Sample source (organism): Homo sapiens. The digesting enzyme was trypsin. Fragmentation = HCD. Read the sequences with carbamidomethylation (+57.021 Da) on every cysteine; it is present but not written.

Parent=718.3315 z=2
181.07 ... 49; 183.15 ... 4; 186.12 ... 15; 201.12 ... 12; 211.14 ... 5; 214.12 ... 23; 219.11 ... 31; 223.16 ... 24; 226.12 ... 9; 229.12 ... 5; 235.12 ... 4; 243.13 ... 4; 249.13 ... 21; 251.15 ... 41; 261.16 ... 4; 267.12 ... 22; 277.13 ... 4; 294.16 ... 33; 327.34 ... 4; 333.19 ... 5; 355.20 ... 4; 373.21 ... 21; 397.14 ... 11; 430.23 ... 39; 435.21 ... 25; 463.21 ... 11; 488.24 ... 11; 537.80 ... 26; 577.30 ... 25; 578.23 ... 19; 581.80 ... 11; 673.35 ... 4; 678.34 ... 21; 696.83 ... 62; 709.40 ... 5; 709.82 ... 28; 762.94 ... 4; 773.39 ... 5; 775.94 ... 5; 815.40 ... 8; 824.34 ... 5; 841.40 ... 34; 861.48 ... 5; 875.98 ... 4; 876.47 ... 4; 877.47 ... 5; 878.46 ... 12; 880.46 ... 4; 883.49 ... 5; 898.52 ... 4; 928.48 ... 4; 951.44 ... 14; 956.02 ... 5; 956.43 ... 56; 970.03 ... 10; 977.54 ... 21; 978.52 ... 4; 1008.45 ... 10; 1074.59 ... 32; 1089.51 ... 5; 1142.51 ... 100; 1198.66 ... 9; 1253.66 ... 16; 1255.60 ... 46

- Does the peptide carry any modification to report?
  Modified: yes (carbamylation on the N-terminus).

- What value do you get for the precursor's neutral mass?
  1434.648 Da, where the mass equals 2 times (m/z − 1.00728).

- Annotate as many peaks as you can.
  [(373.21, "y(3) +PEK"), (430.23, "y(4) +G"), (577.30, "y(5) +F"), (678.34, "y(6) +T"), (841.40, "y(7) +Y"), (956.43, "y(8) +D"), (1142.51, "y(9) +W"), (1255.60, "y(10) +L"), (181.07, "b(1) +[Carbamyl]-H"), (294.16, "b(2) +L"), (355.20, "y(3)-H2O"), (709.82, "parent-NH3^2")]

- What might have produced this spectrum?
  {"[Carbamyl]-HLWDYTFGPEK": "90%"}